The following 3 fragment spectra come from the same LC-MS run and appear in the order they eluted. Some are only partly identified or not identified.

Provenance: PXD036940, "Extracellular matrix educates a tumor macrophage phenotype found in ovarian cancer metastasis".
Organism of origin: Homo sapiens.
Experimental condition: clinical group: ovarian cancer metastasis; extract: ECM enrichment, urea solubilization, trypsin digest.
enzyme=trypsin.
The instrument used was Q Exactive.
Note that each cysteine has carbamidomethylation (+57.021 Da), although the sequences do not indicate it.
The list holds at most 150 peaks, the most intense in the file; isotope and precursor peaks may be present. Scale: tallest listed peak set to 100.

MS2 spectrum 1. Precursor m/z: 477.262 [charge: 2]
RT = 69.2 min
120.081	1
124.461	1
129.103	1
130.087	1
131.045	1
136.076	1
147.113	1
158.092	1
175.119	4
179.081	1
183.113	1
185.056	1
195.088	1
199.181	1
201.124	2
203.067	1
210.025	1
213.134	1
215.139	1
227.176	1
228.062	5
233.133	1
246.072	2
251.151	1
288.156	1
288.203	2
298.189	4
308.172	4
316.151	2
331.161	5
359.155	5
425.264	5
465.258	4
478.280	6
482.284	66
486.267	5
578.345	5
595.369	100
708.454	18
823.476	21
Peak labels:
b1 131.045
y1-NH3 158.092
y1 175.119
int(GH) 195.088
int(IL-CO) 199.181
int(IL) 227.176
b2-H2O 228.062
y4-NH3++ 233.133
b2 246.072
int(HL) 251.151
y2 288.203
y5++ 298.189
int(LGH) 308.172
a3 331.161
b3 359.155
y3 425.264
y4-NH3 465.258
y4 482.284
y5-NH3 578.345
y5 595.369
y6 708.454
y7 823.476
Best hit: [+43.0058]-SDILGHLR [0.90]

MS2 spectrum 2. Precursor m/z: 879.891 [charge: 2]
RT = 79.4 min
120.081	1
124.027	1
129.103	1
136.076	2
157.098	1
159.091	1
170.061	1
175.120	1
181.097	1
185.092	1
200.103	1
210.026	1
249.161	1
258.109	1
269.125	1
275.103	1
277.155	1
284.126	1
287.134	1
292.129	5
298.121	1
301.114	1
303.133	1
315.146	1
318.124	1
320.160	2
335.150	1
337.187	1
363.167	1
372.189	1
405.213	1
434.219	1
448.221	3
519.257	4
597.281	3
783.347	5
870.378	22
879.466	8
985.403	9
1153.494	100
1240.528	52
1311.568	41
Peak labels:
a1 129.103
Y immonium 136.076
b1 157.098
y1 175.120
int(SP) 185.092
int(QA) 200.103
int(QAS-H2O) 269.125
int(PAD) 284.126
int(QAS) 287.134
int(YQ) 292.129
y2-NH3 318.124
b2 320.160
y2 335.150
int(YQA) 363.167
y3 434.219
b3 448.221
b4 519.257
y4 597.281
y6 783.347
y7 870.378
y8 985.403
y10 1153.494
y11 1240.528
y12 1311.568
Best hit: [+43.0058]-LYQASPADSGEYVCR [0.85] or something else [0.15]

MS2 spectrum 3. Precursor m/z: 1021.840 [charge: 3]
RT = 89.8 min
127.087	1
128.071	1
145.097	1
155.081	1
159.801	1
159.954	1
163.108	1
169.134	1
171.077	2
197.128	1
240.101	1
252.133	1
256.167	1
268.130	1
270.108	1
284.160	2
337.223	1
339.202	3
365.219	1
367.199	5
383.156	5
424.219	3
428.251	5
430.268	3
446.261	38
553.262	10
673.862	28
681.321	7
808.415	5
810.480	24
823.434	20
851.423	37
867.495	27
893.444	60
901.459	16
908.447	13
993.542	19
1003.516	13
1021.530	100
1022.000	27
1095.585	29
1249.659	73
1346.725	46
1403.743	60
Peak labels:
int(GP-CO) 127.087
int(GP) 155.081
int(PV-CO) 169.134
int(P[+15.9949]G) 171.077
int(PV) 197.128
int(GPP) 252.133
a3 256.167
int(P[+15.9949]GP) 268.130
int(GPD) 270.108
b3 284.160
int(P[+15.9949]GPV) 367.199
int(P[+15.9949]GPD) 383.156
int(P[+15.9949]GPVG) 424.219
y4 430.268
int(P[+15.9949]GPVGE) 553.262
y14++ 673.862
y17++ 808.415
y8 810.480
a9 823.434
b9 851.423
y9 867.495
y19++ 893.444
b10 908.447
b11-H2O 1003.516
y11 1095.585
y13 1249.659
y14 1346.725
y15 1403.743
Best hit: GIP[+15.9949]GPVGEQGLP[+15.9949]GSP[+15.9949]GPDGPPGPMGPP[+15.9949]GLP[+15.9949]GLK [0.35] or something else [0.65]